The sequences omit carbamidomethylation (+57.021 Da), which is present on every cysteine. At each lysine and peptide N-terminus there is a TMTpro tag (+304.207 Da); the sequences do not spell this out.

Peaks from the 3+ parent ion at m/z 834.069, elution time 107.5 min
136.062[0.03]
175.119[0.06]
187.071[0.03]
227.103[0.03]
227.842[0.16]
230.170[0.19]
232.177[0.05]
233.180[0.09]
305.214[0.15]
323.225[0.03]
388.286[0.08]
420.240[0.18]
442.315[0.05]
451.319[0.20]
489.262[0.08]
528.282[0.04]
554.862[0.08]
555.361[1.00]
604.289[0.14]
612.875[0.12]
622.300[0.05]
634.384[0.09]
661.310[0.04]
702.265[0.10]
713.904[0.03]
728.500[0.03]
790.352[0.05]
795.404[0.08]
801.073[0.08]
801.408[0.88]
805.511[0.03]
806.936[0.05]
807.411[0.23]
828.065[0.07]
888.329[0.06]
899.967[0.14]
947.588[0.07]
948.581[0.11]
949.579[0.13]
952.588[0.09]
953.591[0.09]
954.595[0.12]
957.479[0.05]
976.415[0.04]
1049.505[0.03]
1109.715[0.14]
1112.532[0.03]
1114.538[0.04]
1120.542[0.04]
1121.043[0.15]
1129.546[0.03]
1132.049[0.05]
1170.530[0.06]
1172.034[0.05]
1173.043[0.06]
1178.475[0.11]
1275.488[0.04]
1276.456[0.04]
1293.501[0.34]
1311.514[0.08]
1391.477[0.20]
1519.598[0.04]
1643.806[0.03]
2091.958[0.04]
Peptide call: DS[+79.9663]DGEGESDDPEKK
Probability: 99%
Runners-up: none found
Modifications: phosphorylation on S2
Formula: C82[13C]21H166N19[15N]6O43P
Calculated monoisotopic mass: 2499.1836 Da
Matched intensity: 61%
Backbone bonds with an ion: 9 of 13
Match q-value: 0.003
Species: Homo sapiens
Termini: one end was not made by the enzyme
Order taken from the database: G4-E5, G6-E7, S8-D9, P11-E12
Peak assignments: {"y1": 451.319, "y2 2+": 442.315, "y4": 1109.715, "y4 2+": 555.361, "y5 2+": 612.875, "y7 2+": 713.904, "y9 2+": 806.936, "y11 2+": 899.967, "y12 2+": 957.479, "b1": 420.240, "b3": 702.265, "b5": 888.329, "b9": 1276.456, "b10": 1391.477, "b2-H3PO4": 489.262, "b3-H3PO4": 604.289, "b4-H3PO4": 661.310, "b5-H3PO4": 790.352, "b7-H3PO4": 976.415, "b9-H3PO4": 1178.475, "b10-H3PO4": 1293.501, "b12-H3PO4": 1519.598, "precursor-H3PO4 3+": 801.408, "precursor-H2O 3+": 828.065, "internal GE": 187.071, "internal PE": 227.103, "cleaved tag": 305.214}

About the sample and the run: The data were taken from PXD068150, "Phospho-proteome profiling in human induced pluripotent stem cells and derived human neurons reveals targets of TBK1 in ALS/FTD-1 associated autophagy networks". Species sampled: Homo sapiens. Sample conditions: method: TMTpro 18-plex, Orbitrap HCD MS2. The proteins underwent trypsin digestion. Tandem mass spectra were obtained by HCD.